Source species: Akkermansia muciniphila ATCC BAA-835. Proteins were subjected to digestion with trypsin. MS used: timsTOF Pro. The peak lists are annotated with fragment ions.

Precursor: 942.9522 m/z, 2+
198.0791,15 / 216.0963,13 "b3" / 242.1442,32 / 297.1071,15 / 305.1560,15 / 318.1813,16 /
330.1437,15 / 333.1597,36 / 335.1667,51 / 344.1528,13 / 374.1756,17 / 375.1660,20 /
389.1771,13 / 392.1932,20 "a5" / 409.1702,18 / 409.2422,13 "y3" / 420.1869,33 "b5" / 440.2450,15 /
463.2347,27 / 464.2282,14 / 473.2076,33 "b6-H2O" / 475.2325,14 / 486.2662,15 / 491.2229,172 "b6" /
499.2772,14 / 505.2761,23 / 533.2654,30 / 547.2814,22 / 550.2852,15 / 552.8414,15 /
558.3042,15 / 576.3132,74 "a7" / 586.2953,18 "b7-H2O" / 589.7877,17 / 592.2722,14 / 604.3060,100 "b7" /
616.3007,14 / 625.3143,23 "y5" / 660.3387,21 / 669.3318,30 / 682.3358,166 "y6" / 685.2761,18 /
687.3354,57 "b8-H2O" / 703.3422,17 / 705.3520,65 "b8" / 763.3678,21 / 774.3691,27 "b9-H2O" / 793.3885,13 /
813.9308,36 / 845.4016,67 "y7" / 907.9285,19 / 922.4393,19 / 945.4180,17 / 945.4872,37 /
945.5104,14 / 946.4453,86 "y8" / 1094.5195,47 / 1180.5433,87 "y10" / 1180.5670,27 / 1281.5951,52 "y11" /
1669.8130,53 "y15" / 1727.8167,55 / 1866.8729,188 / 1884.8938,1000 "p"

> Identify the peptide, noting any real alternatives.
ASGFGALTSFTYGTDYVK [very strong]

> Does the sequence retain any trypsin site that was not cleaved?
None were missed.

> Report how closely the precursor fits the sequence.
Theory gives m/z 942.9543; the error is then -2.3 ppm.

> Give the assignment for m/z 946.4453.
Ion: y8. m/z: 946.4453. Corresponds to the last 8 residues (TYGTDYVK), charge 1+.